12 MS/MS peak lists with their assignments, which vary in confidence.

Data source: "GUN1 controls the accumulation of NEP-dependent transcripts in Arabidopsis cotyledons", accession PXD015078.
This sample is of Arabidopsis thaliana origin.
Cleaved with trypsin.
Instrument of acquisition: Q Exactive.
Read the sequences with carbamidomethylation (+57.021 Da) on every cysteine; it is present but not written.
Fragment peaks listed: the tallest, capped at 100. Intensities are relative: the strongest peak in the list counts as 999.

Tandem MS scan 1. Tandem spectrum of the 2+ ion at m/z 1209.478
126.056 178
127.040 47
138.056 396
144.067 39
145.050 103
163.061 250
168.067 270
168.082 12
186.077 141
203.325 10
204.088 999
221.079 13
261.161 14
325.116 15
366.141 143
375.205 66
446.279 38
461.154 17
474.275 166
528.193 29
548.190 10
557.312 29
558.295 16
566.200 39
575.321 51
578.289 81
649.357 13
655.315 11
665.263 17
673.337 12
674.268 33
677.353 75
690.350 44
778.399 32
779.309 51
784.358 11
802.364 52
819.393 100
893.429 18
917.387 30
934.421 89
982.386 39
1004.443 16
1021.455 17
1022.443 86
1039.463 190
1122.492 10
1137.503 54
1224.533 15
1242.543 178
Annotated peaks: no assignments
Hits: unidentified
Precursor neutral mass: 2416.941 Da

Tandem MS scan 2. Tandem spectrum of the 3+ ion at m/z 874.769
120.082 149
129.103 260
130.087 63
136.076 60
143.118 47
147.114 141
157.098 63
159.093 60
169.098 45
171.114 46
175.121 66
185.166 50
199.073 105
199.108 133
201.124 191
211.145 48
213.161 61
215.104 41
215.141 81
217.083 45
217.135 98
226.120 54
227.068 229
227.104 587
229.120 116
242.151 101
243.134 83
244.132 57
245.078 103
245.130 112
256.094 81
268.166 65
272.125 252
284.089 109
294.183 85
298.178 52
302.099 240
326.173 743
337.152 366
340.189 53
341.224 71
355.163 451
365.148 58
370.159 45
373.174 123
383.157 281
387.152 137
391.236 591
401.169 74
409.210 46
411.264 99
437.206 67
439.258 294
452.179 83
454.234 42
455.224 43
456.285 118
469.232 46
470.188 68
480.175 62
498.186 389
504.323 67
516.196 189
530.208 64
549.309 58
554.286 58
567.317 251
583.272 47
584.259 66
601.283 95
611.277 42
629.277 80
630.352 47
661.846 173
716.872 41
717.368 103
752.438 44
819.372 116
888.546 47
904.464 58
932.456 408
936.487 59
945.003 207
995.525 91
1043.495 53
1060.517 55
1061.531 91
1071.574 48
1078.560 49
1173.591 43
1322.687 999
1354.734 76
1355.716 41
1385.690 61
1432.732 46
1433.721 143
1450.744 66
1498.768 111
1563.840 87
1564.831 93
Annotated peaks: no assignments
Hits: no peptide assigned
Precursor neutral mass: 2621.285 Da

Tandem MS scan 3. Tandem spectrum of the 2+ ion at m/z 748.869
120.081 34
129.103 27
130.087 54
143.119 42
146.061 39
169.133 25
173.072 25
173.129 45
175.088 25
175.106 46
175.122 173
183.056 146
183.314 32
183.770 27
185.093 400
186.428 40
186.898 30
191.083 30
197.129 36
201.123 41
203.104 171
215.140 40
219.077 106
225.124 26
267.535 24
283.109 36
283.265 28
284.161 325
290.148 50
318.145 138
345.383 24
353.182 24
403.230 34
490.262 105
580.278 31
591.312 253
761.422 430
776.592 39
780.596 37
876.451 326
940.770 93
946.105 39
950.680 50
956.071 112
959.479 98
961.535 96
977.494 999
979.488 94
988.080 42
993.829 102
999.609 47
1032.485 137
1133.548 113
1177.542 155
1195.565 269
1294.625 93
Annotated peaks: no assignments
Hits: no reliable match
Precursor neutral mass: 1495.723 Da

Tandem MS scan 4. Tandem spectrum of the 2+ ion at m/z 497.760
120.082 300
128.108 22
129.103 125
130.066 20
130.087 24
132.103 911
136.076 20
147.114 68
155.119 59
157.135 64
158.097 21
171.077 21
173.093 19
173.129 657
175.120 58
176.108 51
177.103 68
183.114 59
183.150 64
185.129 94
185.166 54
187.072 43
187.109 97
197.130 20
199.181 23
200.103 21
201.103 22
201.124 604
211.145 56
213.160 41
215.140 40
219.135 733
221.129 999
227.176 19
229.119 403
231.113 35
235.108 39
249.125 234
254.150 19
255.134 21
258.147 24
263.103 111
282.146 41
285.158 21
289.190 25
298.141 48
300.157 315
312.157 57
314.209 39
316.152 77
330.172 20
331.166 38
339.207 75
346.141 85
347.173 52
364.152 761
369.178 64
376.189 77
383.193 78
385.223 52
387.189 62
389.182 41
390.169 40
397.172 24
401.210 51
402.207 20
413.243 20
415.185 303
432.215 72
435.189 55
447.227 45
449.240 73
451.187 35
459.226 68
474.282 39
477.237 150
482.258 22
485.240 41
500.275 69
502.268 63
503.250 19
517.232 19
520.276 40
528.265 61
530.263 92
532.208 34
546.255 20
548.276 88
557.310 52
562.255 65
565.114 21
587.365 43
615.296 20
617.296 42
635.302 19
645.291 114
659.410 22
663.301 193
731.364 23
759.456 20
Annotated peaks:
132.10  y1
219.14  y2
249.13  b2
364.15  b3
477.24  b4
548.28  b5
663.30  b6
201.12  y2-H2O
314.21  y3-H2O
500.28  y5-H2O
231.11  b2-H2O
346.14  b3-H2O
459.23  b4-H2O
530.26  b5-H2O
645.29  b6-H2O
221.13  a2
449.24  a4
520.28  a5
157.14  LA-CO internal
185.13  LA internal
187.07  AD internal
229.12  DL internal
235.11  FD-CO internal
263.10  FD internal
298.14  DLS-H2O internal
300.16  DLA internal
316.15  DLS internal
376.19  FDL internal
387.19  ADLS internal
413.24  LADL internal
415.19  DLAD internal
447.23  FDLA internal
120.08  immonium F
Hits:
1) TFDLADLSI (confidence 0.95)
Formula: C45H71N9O16
Matched intensity: 69%
Precursor neutral mass: 993.505 Da
Stretches of unproven order: T1-F2

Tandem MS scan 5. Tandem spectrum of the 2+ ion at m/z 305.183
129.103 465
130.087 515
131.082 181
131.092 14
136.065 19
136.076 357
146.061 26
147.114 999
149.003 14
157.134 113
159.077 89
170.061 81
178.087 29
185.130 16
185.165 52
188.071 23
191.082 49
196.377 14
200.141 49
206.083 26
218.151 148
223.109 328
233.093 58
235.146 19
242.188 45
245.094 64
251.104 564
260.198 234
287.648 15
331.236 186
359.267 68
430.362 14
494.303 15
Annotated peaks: no assignments
Hits: no reliable match
Precursor neutral mass: 608.351 Da

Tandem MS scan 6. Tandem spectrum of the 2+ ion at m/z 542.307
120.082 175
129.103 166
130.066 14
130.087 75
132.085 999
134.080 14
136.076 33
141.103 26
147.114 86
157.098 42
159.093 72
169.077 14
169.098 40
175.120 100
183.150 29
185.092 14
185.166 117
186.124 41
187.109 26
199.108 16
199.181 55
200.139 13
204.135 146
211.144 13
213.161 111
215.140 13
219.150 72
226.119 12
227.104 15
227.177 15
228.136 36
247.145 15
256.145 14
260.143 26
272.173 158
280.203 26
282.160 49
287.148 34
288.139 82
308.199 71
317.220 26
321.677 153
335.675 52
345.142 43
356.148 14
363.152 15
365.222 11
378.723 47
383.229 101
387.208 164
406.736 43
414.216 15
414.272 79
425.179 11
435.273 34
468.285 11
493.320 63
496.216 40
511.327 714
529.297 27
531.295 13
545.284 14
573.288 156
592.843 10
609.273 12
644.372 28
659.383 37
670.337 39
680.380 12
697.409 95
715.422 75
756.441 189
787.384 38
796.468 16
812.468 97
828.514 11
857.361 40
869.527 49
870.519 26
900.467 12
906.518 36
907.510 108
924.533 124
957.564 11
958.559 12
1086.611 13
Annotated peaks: no assignments
Hits: no confident match
Precursor neutral mass: 1082.599 Da

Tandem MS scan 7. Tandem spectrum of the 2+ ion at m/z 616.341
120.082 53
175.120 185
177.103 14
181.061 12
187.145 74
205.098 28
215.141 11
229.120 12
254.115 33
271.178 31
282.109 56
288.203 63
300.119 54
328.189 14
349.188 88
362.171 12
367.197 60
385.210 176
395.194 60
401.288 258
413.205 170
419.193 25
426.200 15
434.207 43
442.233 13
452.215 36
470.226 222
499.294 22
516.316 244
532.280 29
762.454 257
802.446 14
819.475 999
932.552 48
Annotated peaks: no assignments
Hits: unassigned
Precursor neutral mass: 1230.667 Da

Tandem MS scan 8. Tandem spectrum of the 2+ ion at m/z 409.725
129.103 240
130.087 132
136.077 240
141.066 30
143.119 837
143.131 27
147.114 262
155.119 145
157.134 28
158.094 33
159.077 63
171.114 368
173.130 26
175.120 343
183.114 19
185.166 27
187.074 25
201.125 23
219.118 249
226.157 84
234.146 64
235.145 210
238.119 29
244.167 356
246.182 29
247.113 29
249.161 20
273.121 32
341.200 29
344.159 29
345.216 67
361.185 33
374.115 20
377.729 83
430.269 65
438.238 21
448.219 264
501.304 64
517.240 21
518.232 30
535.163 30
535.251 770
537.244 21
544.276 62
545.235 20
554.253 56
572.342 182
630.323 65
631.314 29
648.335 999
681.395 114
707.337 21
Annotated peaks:
175.12  y1
361.19  y3
448.22  y4
535.25  y5
648.34  y6
171.11  b2
158.09  y1-NH3
273.12  y2-NH3
344.16  y3-NH3
517.24  y5-H2O
630.32  y6-H2O
631.31  y6-NH3
143.12  a2
141.07  SA-H2O internal
159.08  SA internal
173.13  LS-CO internal
183.11  LS-H2O internal
187.07  AD internal
201.13  LS internal
Hits:
1) AVLSSADR (confidence 0.95)
Formula: C33H59N11O13
Matched intensity: 57%
Precursor neutral mass: 817.435 Da
Stretches of unproven order: A1-V2, A6-D7

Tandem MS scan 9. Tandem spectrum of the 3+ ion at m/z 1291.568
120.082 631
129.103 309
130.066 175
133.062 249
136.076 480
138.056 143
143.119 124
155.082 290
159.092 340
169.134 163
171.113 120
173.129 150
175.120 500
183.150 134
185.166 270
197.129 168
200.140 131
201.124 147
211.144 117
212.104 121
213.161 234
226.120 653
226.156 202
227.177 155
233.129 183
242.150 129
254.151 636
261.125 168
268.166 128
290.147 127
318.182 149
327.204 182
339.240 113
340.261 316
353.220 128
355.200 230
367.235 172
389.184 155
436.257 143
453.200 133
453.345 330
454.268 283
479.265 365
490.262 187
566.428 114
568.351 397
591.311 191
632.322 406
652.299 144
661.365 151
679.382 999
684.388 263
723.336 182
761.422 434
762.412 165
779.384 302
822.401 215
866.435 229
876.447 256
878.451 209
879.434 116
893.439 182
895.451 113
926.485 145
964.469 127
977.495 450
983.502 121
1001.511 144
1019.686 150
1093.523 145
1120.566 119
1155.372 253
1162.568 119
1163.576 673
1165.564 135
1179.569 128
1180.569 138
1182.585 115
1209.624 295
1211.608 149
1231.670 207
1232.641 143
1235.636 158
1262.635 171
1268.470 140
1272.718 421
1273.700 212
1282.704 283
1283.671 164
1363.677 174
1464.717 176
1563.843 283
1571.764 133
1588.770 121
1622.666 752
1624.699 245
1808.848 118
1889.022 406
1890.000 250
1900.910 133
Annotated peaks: no assignments
Hits: no peptide assigned
Precursor neutral mass: 3871.682 Da

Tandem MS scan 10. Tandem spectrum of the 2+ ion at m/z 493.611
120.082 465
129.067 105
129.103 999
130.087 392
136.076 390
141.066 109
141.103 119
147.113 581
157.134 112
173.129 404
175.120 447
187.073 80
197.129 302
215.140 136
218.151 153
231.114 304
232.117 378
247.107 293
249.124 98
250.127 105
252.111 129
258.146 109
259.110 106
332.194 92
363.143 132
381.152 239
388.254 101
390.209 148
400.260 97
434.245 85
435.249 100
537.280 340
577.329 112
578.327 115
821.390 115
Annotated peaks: no assignments
Hits: none found
Precursor neutral mass: 985.207 Da

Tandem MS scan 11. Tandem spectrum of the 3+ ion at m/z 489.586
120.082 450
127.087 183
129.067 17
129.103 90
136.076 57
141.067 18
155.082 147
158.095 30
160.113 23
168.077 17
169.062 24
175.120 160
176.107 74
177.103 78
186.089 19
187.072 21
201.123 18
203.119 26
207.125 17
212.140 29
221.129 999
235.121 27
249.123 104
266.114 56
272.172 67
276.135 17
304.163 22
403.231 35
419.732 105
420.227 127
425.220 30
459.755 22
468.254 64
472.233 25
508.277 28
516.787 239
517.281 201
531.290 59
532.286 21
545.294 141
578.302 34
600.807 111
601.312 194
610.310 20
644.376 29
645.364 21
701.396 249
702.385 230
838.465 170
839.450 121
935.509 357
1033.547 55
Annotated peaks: no assignments
Hits: unknown
Precursor neutral mass: 1465.736 Da

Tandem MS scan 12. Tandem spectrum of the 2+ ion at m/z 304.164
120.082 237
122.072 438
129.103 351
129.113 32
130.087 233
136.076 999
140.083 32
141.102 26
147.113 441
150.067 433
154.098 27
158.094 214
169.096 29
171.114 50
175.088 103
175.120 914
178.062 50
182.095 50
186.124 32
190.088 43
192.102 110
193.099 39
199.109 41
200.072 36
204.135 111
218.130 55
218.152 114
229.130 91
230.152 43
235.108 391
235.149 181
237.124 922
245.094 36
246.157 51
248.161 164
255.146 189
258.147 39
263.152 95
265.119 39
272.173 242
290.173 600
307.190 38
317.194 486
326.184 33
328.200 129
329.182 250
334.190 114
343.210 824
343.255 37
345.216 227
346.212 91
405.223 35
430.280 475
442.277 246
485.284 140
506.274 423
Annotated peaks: no assignments
Hits: none found
Precursor neutral mass: 606.313 Da